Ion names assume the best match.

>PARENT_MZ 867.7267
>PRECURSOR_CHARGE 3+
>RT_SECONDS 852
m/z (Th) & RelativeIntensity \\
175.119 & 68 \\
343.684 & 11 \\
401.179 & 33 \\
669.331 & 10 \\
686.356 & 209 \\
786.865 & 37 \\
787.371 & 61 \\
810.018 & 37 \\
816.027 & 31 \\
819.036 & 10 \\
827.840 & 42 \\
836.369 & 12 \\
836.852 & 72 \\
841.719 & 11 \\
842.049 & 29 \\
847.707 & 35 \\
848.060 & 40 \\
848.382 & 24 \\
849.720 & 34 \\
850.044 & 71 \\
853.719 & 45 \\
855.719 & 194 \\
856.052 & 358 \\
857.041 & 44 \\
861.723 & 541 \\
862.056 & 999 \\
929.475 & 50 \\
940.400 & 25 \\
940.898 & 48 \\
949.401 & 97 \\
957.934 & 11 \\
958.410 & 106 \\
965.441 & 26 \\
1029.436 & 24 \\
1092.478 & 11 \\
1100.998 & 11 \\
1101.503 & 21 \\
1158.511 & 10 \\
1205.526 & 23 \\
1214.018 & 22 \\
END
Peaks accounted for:
y_1 +R 175.119
y_5 686.356
y_5^2 343.684
y_7 +KD 929.475
y_12^2 786.865
y_15^2 +NQD 965.441
y_17^2 +RD 1100.998
y_18^2 +D 1158.511
b_3 +ERD 401.179
b_8 1029.436
b_13^2 836.852
b_15^2 +KD 958.410
b_19^2 1214.018
y_5-NH3 669.331
y_17-NH3^2 1092.478
b_13-H2O^2 827.840
b_15-H2O^2 949.401
b_19-NH3^2 1205.526
precursor-H2O^3 861.723
precursor-NH3^3 862.056
y_12^2 13C 787.371
y_17^2 13C 1101.503
Assignment: ERDRDNQDREENDKDPERER
Chance of being right: 90%
Modifications: none
Monoisotopic mass: 2600.1560 Da
Bonds covered: 7 of 19
Protein match: Eukaryotic translation initiation factor 3 subunit A (EIF3A, Q14152)
Residues: 1208-1227
Taxon: Homo sapiens
Observed mass: 2600.158 Da
Residues the ladder does not order: E1-R2, R4-D5, N6-D8, R9-D13, K14-D15, P16-E19

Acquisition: The origin of the sample is Homo sapiens. Sample conditions: strain: HCT116; material: cells; medium: SILAC RPMI 1640 with dialysed fetal bovine serum; method: triple SILAC, Q Exactive DDA Top12 proteome. Proteins were digested with trypsin. These are HCD spectra.